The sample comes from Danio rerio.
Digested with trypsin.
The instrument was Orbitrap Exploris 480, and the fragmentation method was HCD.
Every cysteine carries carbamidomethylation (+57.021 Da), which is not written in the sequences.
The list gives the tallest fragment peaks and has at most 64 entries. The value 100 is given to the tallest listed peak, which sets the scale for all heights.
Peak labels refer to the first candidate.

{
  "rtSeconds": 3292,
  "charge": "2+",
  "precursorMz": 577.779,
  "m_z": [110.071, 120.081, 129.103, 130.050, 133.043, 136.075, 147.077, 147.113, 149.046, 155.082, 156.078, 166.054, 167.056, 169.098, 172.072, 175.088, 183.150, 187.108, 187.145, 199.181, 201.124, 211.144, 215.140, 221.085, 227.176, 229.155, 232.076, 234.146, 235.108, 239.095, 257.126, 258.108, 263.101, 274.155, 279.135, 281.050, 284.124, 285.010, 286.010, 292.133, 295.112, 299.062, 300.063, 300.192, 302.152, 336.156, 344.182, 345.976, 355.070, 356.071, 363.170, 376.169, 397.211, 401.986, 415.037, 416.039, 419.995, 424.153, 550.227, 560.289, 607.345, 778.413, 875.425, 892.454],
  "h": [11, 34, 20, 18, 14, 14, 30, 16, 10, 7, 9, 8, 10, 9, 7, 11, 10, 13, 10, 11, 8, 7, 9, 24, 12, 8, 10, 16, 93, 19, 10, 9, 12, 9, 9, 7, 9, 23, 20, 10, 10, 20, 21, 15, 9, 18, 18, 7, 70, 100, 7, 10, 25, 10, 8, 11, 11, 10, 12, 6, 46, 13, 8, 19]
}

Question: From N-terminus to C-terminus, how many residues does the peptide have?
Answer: It has 10 residues.

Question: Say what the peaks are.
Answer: 147.113 (y1) | 234.146 (y2) | 397.211 (y3) | 607.345 (y5) | 778.413 (y7) | 892.454 (y8) | 263.101 (b2) | 129.103 (y1-H2O) | 875.425 (y8-NH3) | 235.108 (a2) | 120.081 (immonium F) | 136.075 (immonium Y)

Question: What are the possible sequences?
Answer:
#1 DFNGNPIYSK: very strong

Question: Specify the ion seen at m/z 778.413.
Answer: What appears at m/z 778.413 is y7, namely the last 7 residues (GNPIYSK), charge 1+.

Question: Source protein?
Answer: Uncharacterized protein isoform X1 (a2m3h, A0AC58J087), residues 418 to 427 (shared; other genes: 2).